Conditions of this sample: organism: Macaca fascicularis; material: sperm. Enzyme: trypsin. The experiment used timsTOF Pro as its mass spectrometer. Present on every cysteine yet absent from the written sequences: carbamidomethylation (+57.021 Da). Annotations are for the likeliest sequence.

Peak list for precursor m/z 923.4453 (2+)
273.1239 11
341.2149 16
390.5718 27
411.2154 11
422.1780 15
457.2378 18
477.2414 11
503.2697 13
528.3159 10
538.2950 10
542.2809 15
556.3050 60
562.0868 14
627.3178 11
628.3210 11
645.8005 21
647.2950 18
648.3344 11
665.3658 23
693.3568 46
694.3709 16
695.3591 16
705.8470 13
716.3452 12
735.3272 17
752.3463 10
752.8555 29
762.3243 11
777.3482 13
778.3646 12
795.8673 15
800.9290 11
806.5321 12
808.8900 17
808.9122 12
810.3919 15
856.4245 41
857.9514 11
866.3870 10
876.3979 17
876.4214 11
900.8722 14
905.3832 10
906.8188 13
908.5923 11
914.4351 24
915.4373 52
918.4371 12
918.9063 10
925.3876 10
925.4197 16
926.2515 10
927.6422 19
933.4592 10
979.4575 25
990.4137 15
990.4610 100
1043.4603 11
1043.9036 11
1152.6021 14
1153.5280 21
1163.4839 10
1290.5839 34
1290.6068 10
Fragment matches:
* 422.1780 = y3
* 777.3482 = y6
* 876.4214 = y7
* 933.4592 = y8
* 990.4610 = y9
* 1153.5280 = y10
* 1290.6068 = y11
* 645.8005 = y11++
* 752.3463 = y13++
* 808.9122 = y14++
* 457.2378 = b4
* 556.3050 = b5
* 693.3568 = b6
* 856.4245 = b7
* 915.4373 = y8-H2O
* 538.2950 = b5-H2O
* 665.3658 = a6
* 914.4351 = prec-H2O++
Match: TQINVHYGGVQNLCSR (confident, 99%)
Formula: C77H124N26O25S
Theoretical neutral mass: 1844.8952 Da
Precursor mass error: -10.4 ppm
Explained intensity: 43%
Cleavages seen: 10 of 15
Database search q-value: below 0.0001
Observed mass: 1844.876 Da
Peptide ends: one end was not made by the enzyme